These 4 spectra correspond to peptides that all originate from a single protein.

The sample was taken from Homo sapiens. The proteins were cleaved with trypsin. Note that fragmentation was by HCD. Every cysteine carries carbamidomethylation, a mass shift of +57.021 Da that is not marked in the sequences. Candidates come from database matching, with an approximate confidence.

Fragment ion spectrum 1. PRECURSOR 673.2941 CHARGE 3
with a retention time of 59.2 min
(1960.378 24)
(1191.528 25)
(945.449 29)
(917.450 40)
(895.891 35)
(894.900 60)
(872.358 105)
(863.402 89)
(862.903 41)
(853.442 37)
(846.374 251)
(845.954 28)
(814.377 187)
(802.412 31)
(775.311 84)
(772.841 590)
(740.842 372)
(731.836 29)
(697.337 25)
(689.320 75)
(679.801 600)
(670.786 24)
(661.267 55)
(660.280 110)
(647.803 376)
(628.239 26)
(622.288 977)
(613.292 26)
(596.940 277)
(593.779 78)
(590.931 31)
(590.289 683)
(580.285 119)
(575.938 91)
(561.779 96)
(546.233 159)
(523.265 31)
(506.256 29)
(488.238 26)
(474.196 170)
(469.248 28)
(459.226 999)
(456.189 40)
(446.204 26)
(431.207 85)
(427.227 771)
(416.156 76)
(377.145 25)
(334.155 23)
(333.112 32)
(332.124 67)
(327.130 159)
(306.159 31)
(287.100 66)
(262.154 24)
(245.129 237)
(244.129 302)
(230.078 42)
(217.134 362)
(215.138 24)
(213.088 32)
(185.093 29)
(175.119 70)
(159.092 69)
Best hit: GGDPFWDGPGDPM[+15.9949]RGGPMR (confidence 85%); alternatively GGDPFWDGPGDPMRGGPM[+15.9949]R (confidence 10%)
Too few site-determining ions to place the modification firmly.
Annotated peaks (first sequence):
  159.09 imm W
  175.12 y1
  185.09 internal DP-CO
  213.09 internal DP
  217.13 internal PF-CO
  230.08 b3
  245.13 internal PF
  306.16 y2
  327.13 b4
  334.16 internal FW
  427.23 y8-CH4SO 2+
  431.21 internal PFW
  446.20 a5
  456.19 b5-H2O
  459.23 y8 2+
  474.20 b5
  546.23 internal DPFW
  561.78 y11-CH4SO 2+
  590.29 y12-CH4SO 2+
  593.78 y11 2+
  596.94 y16 3+
  622.29 y12 2+
  647.80 y13-CH4SO 2+
  660.28 b6
  679.80 y13 2+
  740.84 y14-CH4SO 2+
  772.84 y14 2+
  775.31 b7
  814.38 y15-CH4SO 2+
  846.37 y15 2+
  853.44 y8-CH4SO
  862.90 y16-CH4SO 2+
  894.90 y16 2+
  917.45 y8

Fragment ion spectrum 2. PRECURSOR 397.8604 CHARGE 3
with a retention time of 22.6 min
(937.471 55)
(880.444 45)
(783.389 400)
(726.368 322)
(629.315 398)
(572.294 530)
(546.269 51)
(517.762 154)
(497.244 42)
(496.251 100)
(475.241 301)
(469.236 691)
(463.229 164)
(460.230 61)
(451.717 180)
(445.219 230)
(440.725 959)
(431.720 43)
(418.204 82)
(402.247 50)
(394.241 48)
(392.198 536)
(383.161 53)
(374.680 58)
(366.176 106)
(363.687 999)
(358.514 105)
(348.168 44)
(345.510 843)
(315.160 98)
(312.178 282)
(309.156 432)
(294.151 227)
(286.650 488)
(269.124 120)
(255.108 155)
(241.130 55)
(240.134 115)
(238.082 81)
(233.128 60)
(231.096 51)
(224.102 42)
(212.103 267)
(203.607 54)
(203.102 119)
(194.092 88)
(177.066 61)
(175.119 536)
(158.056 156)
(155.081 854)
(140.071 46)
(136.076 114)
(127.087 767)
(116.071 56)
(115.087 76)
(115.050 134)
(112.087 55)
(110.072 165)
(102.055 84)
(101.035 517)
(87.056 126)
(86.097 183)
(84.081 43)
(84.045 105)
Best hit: [+43.0058]-GGPGPGPGPYHR (confidence 99%)
Annotated peaks:
  101.04 b1
  110.07 imm H
  112.09 imm R-NH3
  127.09 internal GP-CO
  136.08 imm Y
  155.08 internal GP
  158.06 b2
  175.12 y1
  212.10 internal GPG
  255.11 b3
  286.65 y4 2+
  309.16 internal GPGP
  312.18 y2
  315.16 y5 2+
  345.51 y10 3+
  363.69 y6 2+
  392.20 y7 2+
  440.73 y8 2+
  463.23 internal PGPGPG
  469.24 y9 2+
  475.24 y3
  517.76 y10 2+
  546.27 y11 2+
  572.29 y4
  629.32 y5
  726.37 y6
  783.39 y7
  880.44 y8
  937.47 y9

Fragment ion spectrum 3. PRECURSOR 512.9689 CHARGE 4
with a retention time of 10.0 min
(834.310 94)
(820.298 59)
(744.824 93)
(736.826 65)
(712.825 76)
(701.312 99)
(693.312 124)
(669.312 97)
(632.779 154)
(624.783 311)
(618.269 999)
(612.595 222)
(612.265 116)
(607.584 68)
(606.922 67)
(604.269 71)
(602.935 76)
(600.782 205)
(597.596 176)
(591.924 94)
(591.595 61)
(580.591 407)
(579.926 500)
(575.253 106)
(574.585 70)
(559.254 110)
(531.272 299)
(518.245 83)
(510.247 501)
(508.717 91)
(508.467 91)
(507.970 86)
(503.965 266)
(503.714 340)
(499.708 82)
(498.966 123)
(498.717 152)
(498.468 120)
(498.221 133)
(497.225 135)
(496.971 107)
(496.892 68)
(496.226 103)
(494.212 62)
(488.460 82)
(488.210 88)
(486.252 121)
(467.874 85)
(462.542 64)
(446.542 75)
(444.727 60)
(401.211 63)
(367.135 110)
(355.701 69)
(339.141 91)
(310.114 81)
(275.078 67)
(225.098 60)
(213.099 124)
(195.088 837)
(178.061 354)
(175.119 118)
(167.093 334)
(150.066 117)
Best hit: GHDGGHSHGGDM[+15.9949]SNRPVCR (confidence 99%)
Annotated peaks:
  167.09 a2
  175.12 y1
  195.09 b2
  310.11 b3
  339.14 a4
  367.14 b4
  401.21 y6 2+
  444.73 y7 2+
  467.87 y12 3+
  496.97 precursor-CH4SO 4+
  497.23 precursor-CH4SO 4+ isotope
  508.47 precursor-H2O 4+
  508.72 precursor-H2O 4+ isotope
  518.25 y8 2+
  531.27 y4
  580.59 y16 3+
  600.78 y11-CH4SO 2+
  604.27 y10 2+
  632.78 y11 2+
  669.31 y12-CH4SO 2+
  701.31 y12 2+
  712.83 y13-CH4SO 2+
  744.82 y13 2+

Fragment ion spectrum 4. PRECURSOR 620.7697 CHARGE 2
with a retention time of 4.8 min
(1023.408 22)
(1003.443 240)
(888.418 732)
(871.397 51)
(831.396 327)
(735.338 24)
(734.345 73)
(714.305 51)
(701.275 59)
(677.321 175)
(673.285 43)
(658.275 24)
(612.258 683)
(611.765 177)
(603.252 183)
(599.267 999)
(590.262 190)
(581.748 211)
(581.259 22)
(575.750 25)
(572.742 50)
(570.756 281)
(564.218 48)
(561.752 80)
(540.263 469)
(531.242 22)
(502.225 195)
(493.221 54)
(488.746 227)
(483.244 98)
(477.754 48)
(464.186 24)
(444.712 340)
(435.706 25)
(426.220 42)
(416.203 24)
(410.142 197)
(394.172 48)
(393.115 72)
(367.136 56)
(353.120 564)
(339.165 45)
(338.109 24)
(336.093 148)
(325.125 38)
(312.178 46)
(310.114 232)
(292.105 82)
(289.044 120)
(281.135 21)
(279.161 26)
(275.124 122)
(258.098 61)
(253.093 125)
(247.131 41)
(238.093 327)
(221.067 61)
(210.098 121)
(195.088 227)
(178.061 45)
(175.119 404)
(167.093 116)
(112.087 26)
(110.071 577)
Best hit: [+43.0058]-GHDGPGHGGGGHR (confidence 99%)
Annotated peaks:
  110.07 imm H
  112.09 imm R-NH3
  167.09 internal GH-CO
  175.12 y1
  195.09 internal GH
  210.10 a2
  238.09 b2
  253.09 internal HD
  310.11 internal HDG
  312.18 y2
  325.13 a3
  339.17 y7 2+
  353.12 b3
  410.14 b4
  416.20 y9 2+
  426.22 y4
  444.71 y10 2+
  483.24 y5
  493.22 y11-H2O 2+
  502.23 y11 2+
  540.26 y6
  561.75 y12-H2O 2+
  564.22 b6
  570.76 y12 2+
  611.77 precursor-H2O 2+
  612.26 precursor-NH3 2+
  677.32 y7
  701.28 b7
  734.35 y8
  831.40 y9
  871.40 y10-NH3
  888.42 y10
  1003.44 y11

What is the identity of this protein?
Serine/threonine-protein phosphatase 1 regulatory subunit 10 (PPP1R10, Q96QC0).

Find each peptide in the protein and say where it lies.
GGDPFWDGPGDPMRGGPMR (675-693), GGPGPGPGPYHR (694-705), GHDGPGHGGGGHR (882-894), GHDGGHSHGGDMSNRPVCR (895-913).

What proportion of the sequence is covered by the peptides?
7% of the protein: 63 of 940 residues.